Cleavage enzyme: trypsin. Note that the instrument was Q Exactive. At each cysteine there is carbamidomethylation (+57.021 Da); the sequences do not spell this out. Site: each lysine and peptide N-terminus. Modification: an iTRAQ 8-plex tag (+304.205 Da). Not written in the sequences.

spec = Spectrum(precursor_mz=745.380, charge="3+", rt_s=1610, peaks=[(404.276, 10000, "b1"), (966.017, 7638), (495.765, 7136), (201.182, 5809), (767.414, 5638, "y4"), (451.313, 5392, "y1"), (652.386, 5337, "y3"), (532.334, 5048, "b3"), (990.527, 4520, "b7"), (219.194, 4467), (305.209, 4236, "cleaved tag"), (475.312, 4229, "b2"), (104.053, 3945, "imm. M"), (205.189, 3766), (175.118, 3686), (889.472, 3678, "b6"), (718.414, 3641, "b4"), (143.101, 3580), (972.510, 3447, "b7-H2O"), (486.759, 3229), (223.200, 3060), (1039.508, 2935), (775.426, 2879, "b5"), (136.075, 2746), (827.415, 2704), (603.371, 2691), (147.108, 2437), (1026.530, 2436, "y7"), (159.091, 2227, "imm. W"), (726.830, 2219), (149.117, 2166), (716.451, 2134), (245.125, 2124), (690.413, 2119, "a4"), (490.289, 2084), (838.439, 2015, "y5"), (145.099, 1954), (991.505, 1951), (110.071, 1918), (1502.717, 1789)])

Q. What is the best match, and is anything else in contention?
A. VAGWGNTMSSTADSNK
Estimated probability: 99%

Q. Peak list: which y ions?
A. y1, y3, y4, y5 and y7.

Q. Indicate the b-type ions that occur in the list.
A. b1, b2, b3, b4, b5, b6 and b7.

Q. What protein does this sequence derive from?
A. trypsin (trp, H3K3Y6), residues 138 to 153; number of other genes with the same peptide: 2.